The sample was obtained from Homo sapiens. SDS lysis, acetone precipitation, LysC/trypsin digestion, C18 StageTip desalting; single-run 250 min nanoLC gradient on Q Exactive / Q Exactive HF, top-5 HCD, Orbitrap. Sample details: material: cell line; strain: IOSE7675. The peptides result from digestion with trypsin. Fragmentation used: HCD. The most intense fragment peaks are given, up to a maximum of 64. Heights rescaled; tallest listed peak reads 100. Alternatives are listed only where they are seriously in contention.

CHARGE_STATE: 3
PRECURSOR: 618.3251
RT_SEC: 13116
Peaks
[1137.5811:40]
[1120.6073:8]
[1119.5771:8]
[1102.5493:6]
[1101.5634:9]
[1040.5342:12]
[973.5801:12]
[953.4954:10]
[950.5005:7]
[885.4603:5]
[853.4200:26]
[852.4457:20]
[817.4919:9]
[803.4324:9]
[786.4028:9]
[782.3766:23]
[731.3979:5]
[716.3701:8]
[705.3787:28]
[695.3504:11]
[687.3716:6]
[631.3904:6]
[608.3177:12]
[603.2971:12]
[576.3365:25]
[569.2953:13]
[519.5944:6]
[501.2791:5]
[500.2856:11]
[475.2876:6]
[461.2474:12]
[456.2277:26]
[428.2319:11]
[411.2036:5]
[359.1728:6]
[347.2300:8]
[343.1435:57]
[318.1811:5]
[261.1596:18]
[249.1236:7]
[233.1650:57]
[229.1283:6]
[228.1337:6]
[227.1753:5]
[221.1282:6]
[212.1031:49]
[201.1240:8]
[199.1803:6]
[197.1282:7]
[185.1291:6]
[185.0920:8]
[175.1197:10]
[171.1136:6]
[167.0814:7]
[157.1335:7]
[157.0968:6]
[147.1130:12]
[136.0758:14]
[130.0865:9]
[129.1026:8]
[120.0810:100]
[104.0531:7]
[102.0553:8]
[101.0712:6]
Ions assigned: 120.0810 -> immonium F, 233.1650 -> a2, 343.1435 -> PNM internal, 212.1031 -> PN internal, 1137.5811 -> y10, 705.3787 -> y6, 456.2277 -> PNML internal, 576.3365 -> y5, 852.4457 -> y7, 261.1596 -> b2, 569.2953 -> y10 2+, 1040.5342 -> y9, 147.1130 -> y1, 603.2971 -> b5, 953.4954 -> y8, 130.0865 -> y1-NH3, 129.1026 -> y1-H2O, 185.0920 -> PS internal, 102.0553 -> immonium E, 1119.5771 -> y10-H2O, 201.1240 -> SL internal, 347.2300 -> y3, 167.0814 -> PS-H2O internal, 104.0531 -> immonium M, 249.1236 -> TF internal, 687.3716 -> y6-H2O, 475.2876 -> y4, 221.1282 -> TF-CO internal, 157.0968 -> PS-CO internal, 101.0712 -> immonium Q, 359.1728 -> FPN internal
Likeliest peptide: LFPNMLPSTFETQSLK [high]
PTMs: none | Mass error: +5.1 ppm | Explained intensity: 67% | Bond coverage: 11 of 15 | Source protein: Mitochondrial proton/calcium exchanger protein (LETM1, O95202) | Position in protein: 231-246 | Protein's organism: Homo sapiens | Observed mass: 1851.953 Da | Order taken from the database: L1-F2, P3-M5, S14-L15